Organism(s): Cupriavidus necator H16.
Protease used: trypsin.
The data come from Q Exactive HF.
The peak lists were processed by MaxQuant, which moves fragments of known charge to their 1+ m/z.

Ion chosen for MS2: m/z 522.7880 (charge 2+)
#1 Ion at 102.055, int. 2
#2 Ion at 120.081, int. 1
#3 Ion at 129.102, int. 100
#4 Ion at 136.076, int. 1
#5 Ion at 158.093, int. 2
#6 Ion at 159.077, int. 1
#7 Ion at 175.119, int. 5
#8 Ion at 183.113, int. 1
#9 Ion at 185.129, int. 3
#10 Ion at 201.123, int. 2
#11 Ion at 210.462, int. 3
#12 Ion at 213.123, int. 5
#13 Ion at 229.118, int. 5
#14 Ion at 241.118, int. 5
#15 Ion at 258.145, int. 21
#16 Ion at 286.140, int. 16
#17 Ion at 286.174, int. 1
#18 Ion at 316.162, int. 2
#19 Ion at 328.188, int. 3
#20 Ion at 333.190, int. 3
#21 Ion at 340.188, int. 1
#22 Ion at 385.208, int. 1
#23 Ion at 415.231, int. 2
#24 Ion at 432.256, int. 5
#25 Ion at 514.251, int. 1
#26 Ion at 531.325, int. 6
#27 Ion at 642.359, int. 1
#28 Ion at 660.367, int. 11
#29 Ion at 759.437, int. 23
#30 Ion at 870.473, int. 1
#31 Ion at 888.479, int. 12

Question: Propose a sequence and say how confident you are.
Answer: [Carbamidomethyl]-VEVEVVGTR
Conf.: 85%

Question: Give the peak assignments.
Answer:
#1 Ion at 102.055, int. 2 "E immonium"
#2 Ion at 120.081, int. 1 "?"
#3 Ion at 129.102, int. 100 "a1"
#4 Ion at 136.076, int. 1 "?"
#5 Ion at 158.093, int. 2 "y1-NH3"
#6 Ion at 159.077, int. 1 "GT internal"
#7 Ion at 175.119, int. 5 "y1"
#8 Ion at 183.113, int. 1 "?"
#9 Ion at 185.129, int. 3 "?"
#10 Ion at 201.123, int. 2 "EV-CO internal"
#11 Ion at 210.462, int. 3 "?"
#12 Ion at 213.123, int. 5 "?"
#13 Ion at 229.118, int. 5 "EV internal"
#14 Ion at 241.118, int. 5 "?"
#15 Ion at 258.145, int. 21 "a2"
#16 Ion at 286.140, int. 16 "b2"
#17 Ion at 286.174, int. 1 "?"
#18 Ion at 316.162, int. 2 "y3-NH3"
#19 Ion at 328.188, int. 3 "VEV internal"
#20 Ion at 333.190, int. 3 "y3"
#21 Ion at 340.188, int. 1 "?"
#22 Ion at 385.208, int. 1 "b3"
#23 Ion at 415.231, int. 2 "y4-NH3"
#24 Ion at 432.256, int. 5 "y4"
#25 Ion at 514.251, int. 1 "b4"
#26 Ion at 531.325, int. 6 "y5"
#27 Ion at 642.359, int. 1 "y6-H2O"
#28 Ion at 660.367, int. 11 "y6"
#29 Ion at 759.437, int. 23 "y7"
#30 Ion at 870.473, int. 1 "?"
#31 Ion at 888.479, int. 12 "y8"

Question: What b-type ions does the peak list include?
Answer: b2, b3 and b4.

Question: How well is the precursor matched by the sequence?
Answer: Computed m/z 522.7878, giving +0.3 ppm error.

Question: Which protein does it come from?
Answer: OmpA family protein (H16_A0788, Q0KDI6), residues 206 to 214.

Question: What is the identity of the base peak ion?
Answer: The ion a1 accounts for m/z 129.102: the first residue (V), charge 1+, minus CO.